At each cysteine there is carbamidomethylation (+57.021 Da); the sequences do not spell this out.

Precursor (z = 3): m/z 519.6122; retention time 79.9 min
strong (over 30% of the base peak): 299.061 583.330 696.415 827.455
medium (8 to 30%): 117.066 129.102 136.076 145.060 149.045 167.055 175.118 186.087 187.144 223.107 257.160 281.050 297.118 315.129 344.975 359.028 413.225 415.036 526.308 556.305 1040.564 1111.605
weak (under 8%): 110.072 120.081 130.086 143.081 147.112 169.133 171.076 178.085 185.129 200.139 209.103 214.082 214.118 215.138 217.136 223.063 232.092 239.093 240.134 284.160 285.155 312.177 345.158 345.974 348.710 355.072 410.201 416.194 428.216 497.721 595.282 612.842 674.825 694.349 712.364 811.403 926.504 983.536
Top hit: SGSTIAGGVMLGLTHR
Probability correct: 0.99
PTMs: none
Elemental formula: C65H113N21O21S
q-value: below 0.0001
Residues the ladder does not order: S1-G2, G8-V9
Annotation: 175.118 [y1], 312.177 [y2], 413.225 [y3], 526.308 [y4], 583.330 [y5], 696.415 [y6], 348.710 [y6++], 827.455 [y7], 983.536 [y9], 1040.564 [y10], 1111.605 [y11], 556.305 [y11++], 612.842 [y12++], 145.060 [b2], 232.092 [b3], 214.082 [b3-H2O], 315.129 [b4-H2O], 428.216 [b5-H2O], 712.364 [b9-H2O], 117.066 [a2], 185.129 [internal IA], 186.087 [internal AGG], 187.144 [internal TI-CO], 214.118 [internal GGV], 215.138 [internal TI], 285.155 [internal AGGV], 345.158 [internal GGVM], 110.072 [imm(H)]

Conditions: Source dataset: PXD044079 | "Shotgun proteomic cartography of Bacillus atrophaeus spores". The specimen is from Bacillus atrophaeus ATCC 9372. Digest: trypsin. Data acquired on Q Exactive HF.